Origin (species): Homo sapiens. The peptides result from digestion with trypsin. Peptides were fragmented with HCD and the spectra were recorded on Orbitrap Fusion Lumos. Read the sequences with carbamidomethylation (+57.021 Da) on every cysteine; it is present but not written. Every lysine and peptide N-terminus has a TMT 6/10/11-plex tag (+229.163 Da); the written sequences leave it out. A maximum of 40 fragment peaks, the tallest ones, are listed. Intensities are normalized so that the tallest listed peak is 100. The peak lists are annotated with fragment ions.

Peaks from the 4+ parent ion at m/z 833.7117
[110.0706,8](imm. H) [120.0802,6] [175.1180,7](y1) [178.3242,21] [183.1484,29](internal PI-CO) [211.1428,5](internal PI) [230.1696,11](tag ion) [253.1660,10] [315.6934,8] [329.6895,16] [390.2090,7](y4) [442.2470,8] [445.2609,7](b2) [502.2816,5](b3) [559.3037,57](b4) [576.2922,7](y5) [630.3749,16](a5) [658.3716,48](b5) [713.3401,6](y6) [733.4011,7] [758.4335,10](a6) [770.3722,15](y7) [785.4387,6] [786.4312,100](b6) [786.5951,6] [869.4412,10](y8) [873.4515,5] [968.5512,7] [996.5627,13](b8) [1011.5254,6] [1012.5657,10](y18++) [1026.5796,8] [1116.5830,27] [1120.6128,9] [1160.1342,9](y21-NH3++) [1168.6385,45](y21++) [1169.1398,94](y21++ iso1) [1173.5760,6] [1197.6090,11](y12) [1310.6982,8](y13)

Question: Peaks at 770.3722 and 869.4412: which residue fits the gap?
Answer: The match is valine (V): gap 99.0690, residue mass 99.0684.

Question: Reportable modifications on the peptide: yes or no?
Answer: None.

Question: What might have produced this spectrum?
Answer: SQGGVQPIPSQGGKLEIAGTVVGHWAGSR (prob. 99%)

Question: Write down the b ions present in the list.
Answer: b2, b3, b4, b5, b6 and b8.

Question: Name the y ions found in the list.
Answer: y1, y4, y5, y6, y7, y8, y12, y13, y18 and y21.